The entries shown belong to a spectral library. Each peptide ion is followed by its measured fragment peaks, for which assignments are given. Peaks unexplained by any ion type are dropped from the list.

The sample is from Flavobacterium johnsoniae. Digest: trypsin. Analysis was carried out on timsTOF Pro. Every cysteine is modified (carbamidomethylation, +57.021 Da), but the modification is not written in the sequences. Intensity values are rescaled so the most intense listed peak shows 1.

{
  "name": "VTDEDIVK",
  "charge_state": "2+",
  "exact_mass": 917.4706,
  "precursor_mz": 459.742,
  "mz": [246.180, 358.161, 359.259, 360.100, 474.298, 560.218, 603.337, 673.307, 718.359, 801.397, 819.408],
  "i": [0.05, 0.06, 0.28, 0.59, 0.11, 0.09, 0.49, 0.05, 1.00, 0.23, 0.93],
  "ion": ["y2", "int. EDI", "y3", "int. DED", "y4", "b5", "y5", "b6", "y6", "y7-H2O", "y7"]
}
Probability correct: 99%

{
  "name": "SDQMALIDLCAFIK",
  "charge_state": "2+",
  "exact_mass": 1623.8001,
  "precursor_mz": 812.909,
  "mz": [314.104, 331.124, 462.169, 478.302, 505.207, 533.203, 618.289, 638.336, 646.285, 647.852, 751.404, 803.910, 866.447, 979.529, 1092.604, 1163.652, 1404.718],
  "i": [0.19, 0.68, 0.24, 0.07, 0.10, 0.25, 0.13, 0.30, 0.49, 0.09, 0.14, 0.14, 0.90, 0.74, 1.00, 0.61, 0.27],
  "ion": ["b3-NH3", "b3", "b4", "y4", "a5", "b5", "a6", "y5", "b6", "y11^2", "y6", "parent-H2O^2", "y7", "y8", "y9", "y10", "y12-H2O"]
}
Probability correct: 99%

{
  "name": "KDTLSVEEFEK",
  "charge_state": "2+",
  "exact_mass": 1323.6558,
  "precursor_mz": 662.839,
  "mz": [423.223, 552.266, 653.831, 681.308, 773.402, 780.381, 867.411, 902.444, 980.497, 1049.508, 1081.542, 1178.558, 1196.574, 1324.666],
  "i": [0.02, 0.02, 0.04, 0.03, 0.02, 0.02, 0.06, 0.02, 0.02, 0.02, 0.05, 0.02, 0.05, 1.00],
  "ion": ["y3", "y4", "parent-H2O^2", "y5", "b7", "y6", "y7", "b8", "y8", "b9", "y9", "b10", "y10", "parent"]
}
Probability correct: 99%

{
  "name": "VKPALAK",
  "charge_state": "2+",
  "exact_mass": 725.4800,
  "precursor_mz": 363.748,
  "mz": [218.149, 282.181, 297.193, 325.225, 331.233, 353.219, 402.271, 499.324, 627.416],
  "i": [0.09, 0.30, 0.04, 0.12, 0.15, 0.24, 0.28, 1.00, 0.12],
  "ion": ["y2", "b6-NH3^2", "int. KPA", "b3", "y3", "int. PALA", "y4", "y5", "y6"]
}
Probability correct: 99%